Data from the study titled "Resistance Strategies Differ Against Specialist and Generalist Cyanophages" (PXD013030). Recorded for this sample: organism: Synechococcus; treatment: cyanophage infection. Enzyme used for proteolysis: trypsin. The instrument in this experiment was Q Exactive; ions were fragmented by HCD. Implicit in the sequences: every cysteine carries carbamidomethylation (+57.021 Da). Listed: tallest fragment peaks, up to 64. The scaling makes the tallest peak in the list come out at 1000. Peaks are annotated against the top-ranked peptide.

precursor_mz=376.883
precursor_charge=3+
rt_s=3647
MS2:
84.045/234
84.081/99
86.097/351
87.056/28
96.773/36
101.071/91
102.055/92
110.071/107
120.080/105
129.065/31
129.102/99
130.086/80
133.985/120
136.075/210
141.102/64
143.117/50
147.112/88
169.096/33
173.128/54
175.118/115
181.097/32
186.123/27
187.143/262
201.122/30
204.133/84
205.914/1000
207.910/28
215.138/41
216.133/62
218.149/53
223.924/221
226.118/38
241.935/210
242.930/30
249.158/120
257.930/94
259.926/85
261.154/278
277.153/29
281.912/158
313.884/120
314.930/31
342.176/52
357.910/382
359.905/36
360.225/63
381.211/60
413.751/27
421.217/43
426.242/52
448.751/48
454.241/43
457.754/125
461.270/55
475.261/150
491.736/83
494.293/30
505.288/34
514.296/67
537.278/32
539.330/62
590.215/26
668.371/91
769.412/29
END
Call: no confident match
Observed mass: 1127.627 Da